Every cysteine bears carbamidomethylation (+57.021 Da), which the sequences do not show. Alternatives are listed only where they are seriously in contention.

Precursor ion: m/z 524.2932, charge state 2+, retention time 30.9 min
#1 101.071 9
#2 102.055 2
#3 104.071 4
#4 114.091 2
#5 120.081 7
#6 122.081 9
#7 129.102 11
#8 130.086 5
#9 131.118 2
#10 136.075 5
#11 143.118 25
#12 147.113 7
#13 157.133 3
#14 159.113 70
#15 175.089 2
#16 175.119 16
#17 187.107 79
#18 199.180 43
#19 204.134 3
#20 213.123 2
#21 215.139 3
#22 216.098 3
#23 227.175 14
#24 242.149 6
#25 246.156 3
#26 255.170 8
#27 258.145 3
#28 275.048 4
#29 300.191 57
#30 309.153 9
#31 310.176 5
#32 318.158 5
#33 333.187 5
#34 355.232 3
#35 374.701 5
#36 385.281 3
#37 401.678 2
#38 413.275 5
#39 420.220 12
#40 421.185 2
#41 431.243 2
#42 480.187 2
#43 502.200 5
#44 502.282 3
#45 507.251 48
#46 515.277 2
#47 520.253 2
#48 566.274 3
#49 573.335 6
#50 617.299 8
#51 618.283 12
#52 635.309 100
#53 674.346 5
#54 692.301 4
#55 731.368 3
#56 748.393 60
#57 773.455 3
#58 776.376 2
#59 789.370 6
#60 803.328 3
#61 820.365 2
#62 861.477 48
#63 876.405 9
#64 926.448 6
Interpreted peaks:
m/z 175.12: y(1) +R
m/z 246.16: y(2) +A
m/z 333.19: y(3) +S
m/z 420.22: y(4) +S
m/z 507.25: y(5) +S
m/z 635.31: y(6) +Q
m/z 318.16: y(6)++
m/z 748.39: y(7) +I
m/z 374.70: y(7)++
m/z 861.48: y(8) +L
m/z 431.24: y(8)++
m/z 187.11: b(2) +SV
m/z 300.19: b(3) +L
m/z 413.28: b(4) +I
m/z 617.30: y(6)-H2O
m/z 618.28: y(6)-NH3
m/z 309.15: y(6)-H2O++
m/z 731.37: y(7)-NH3
m/z 159.11: a(2)
m/z 385.28: a(4)
m/z 199.18: int LI-CO
m/z 216.10: int QS
m/z 227.18: int LI
m/z 242.15: int IQ
m/z 355.23: int LIQ
m/z 101.07: Q immonium
Proposed peptides:
1. SVLIQSSSAR, probability 99%
Modified residues: none | Formula: C43H78N14O16 | Theoretical neutral mass: 1046.5720 Da | Share of listed intensity explained: 78% | Bond coverage: 8 of 9 | Observed mass: 1046.572 Da | Order not fixed by the main ion series: S1-V2

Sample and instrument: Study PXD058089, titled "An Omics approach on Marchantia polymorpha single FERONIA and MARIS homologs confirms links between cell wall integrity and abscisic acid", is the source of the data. Source organism: Marchantia polymorpha. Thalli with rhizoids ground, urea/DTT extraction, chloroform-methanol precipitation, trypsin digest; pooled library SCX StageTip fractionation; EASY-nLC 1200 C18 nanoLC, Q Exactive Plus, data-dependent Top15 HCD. Sample conditions: run type: fraction series; material: thallus with rhizoids; pooled conditions: Tak-1, Tak-2, Mpfer-1, Mpmri-1; extract: strong cation exchange fractionation; fraction: SCX fraction 5. The proteins underwent trypsin digestion. The spectra come from Q Exactive Plus, and fragmentation was by HCD.